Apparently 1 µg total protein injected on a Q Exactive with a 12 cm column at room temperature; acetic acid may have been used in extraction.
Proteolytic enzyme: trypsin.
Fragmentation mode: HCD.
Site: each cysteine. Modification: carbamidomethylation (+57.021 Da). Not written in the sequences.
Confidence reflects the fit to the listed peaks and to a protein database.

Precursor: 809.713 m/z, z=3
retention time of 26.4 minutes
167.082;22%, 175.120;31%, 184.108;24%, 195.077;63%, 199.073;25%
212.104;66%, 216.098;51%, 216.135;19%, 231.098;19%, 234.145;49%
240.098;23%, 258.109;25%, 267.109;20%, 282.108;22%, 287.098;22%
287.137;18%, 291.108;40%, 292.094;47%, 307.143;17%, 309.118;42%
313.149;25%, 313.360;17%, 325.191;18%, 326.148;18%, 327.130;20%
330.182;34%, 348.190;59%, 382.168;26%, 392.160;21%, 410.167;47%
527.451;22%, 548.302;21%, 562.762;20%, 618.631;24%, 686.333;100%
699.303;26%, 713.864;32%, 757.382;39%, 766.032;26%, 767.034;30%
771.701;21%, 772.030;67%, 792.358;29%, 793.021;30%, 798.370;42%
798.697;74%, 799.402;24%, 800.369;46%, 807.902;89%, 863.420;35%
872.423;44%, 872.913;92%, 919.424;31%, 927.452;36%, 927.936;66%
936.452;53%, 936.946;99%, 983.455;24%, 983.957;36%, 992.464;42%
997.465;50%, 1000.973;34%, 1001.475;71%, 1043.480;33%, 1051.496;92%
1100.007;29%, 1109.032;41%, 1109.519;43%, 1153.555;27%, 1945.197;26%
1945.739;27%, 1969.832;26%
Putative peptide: NPNTEQETSSSVRPYGANFNSK
Certainty: 99%
Other contenders: nothing close
Molecular formula: C101H155N31O39
Calculated monoisotopic mass: 2426.1098 Da
Precursor neutral mass: 2426.117 Da
Fragment matches:
184.108 → a2
195.077 → b2-NH3
212.104 → b2
216.135 → y2-H2O
234.145 → y2
309.118 → b3-NH3
313.149 → int(PNT)
326.148 → b3
330.182 → y3-H2O
348.190 → y3
410.167 → b4-NH3
699.303 → int(PNTEQE)
713.864 → y13++
757.382 → y14++
771.701 → y21+++
807.902 → y15++
863.420 → y16-H2O++
872.423 → y16++
927.452 → y17-H2O++
927.936 → y17-NH3++
936.452 → y17++
936.946 → y17++ isotope
992.464 → y18-NH3++
1000.973 → y18++
1001.475 → y18++ isotope
1051.496 → y19++
1100.007 → y20-NH3++